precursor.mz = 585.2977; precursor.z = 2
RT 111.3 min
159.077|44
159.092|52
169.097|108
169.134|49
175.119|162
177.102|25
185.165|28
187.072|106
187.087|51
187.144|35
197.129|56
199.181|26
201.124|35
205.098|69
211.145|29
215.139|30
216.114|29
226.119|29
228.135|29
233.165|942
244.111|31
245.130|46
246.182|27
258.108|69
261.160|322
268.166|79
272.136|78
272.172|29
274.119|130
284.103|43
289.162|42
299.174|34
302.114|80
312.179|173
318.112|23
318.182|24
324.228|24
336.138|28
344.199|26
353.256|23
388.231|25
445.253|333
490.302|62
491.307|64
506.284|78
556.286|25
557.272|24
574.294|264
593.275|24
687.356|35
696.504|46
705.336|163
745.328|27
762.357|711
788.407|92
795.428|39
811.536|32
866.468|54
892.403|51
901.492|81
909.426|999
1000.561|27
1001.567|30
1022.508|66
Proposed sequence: FLFGMEGVNR
How sure: almost certain
Mods: none | Formula: C53H80N14O14S | Monoisotopic mass: 1168.5699 Da | Precursor mass error: +9.3 ppm | Intensity explained: 69% | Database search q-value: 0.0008 | Residues the ladder does not order: none
Interpreted peaks: int(EG-CO) at 159.077, y1 at 175.119, int(FG-CO) at 177.102, int(EG) at 187.072, int(FG) at 205.098, a2 at 233.165, b2 at 261.160, y2-NH3 at 272.136, y2 at 289.162, int(GME) at 318.112, int(LFG) at 318.182, int(FGM) at 336.138, y3 at 388.231, y4 at 445.253, y5-H2O at 556.286, y5-NH3 at 557.272, y5 at 574.294, y6 at 705.336, y7-NH3 at 745.328, y7 at 762.357, y8-NH3 at 892.403, y8 at 909.426, y9 at 1022.508

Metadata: The protein sample was treated with trypsin for digestion. Instrument of acquisition: Q Exactive.